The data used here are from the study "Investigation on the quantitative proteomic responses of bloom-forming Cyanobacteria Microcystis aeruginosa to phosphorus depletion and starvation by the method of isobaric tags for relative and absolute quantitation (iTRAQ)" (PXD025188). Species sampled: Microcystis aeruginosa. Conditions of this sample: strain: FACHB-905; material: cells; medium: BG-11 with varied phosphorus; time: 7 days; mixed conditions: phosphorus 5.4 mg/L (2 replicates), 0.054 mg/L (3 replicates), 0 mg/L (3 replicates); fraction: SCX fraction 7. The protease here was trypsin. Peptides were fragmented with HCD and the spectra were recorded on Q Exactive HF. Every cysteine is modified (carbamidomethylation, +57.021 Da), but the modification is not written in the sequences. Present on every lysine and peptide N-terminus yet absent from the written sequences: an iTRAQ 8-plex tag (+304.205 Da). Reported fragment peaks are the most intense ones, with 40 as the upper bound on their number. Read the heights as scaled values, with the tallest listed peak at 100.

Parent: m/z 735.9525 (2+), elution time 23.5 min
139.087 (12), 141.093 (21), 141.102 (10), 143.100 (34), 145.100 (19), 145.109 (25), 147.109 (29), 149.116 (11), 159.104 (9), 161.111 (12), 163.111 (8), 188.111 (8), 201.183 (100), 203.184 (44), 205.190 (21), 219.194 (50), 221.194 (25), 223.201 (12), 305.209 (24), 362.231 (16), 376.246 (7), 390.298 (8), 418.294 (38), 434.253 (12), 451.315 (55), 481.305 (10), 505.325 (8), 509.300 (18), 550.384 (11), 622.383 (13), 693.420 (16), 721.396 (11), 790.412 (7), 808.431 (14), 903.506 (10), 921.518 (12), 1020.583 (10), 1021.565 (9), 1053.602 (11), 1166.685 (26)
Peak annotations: y1 +K at 451.315; y2 +V at 550.384; y7 at 1053.602; b1 +L at 418.294; b2 +S at 505.325; b4 +SE at 721.396; b5 +S at 808.431; b6 +L at 921.518; b7 +V at 1020.583; b6-18 at 903.506; a1 at 390.298; intact tag at 305.209
ID: LSSESLVK
Match confidence: 99%
Mods: only the fixed ones
Calculated monoisotopic mass: 1469.8915 Da
Matched intensity: 27%
Observed mass: 1469.890 Da